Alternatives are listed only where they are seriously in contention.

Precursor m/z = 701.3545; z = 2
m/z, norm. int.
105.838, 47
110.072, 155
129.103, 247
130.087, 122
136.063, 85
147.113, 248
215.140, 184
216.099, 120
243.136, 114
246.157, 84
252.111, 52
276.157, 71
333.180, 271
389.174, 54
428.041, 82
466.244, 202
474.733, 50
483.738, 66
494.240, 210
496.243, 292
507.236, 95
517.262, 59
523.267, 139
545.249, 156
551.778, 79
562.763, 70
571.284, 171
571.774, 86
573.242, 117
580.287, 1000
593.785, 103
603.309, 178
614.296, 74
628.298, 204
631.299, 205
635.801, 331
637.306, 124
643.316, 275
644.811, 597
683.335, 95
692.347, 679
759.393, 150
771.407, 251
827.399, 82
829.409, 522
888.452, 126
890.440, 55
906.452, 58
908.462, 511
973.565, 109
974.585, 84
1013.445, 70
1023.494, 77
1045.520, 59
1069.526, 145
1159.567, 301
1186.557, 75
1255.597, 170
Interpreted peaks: 580.287 y10++, 692.347 precursor-H2O++, 644.811 y11++, 908.462 y7, 635.801 y11-H2O++, 1159.567 y10, 496.243 y4, 643.316 y5, 333.180 y3, 771.407 y6, 147.113 y1, 129.103 y1-H2O, 494.240 b5, 631.299 b6, 628.298 b11++, 466.244 a5, 215.140 a2, 571.284 y10-H2O++, 1255.597 b11, 110.072 imm(H), 759.393 b7, 1069.526 b9, 523.267 y8++, 888.452 b8-H2O, 130.087 y1-NH3, 243.136 b2, 571.774 y10-NH3++, 551.778 y9++, 276.157 y2, 1045.520 y8, 906.452 b8, 252.111 internal GGH
Plausible peptides: {"IEGGHHKFYGEK": "99%"}
Modifications: none
Elemental formula: C64H92N18O18
Calculated monoisotopic mass: 1400.6837 Da
Error: +7.7 ppm
Share of listed intensity explained: 74%
Bonds covered: 11 of 11
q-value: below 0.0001
Protein: UPF0251 protein DEACI_1024 (DEACI_1024, A0A8S0WWQ1)
Residues the ladder does not order: none
Likely also present: SQYGHPEEVEAR/2 at m/z 701.32, with 216.099 b2, 246.157 y2, 573.242 b5, 603.309 y5, 829.409 y7, 1023.494 y9, 1186.557 y10

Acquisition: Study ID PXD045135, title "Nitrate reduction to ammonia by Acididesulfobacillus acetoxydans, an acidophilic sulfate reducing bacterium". Species: Acididesulfobacillus acetoxydans. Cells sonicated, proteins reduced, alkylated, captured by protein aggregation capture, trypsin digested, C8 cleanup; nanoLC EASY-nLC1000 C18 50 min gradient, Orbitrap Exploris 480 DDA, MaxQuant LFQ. The sample: strain: DSM 29876; material: cells; medium: anoxic basal medium with glycerol and yeast extract; time: mid-exponential phase; treatment: sulfate as electron acceptor (20 mM sulfate). The proteins underwent trypsin digestion. Data were collected with HCD fragmentation on Orbitrap Exploris 480.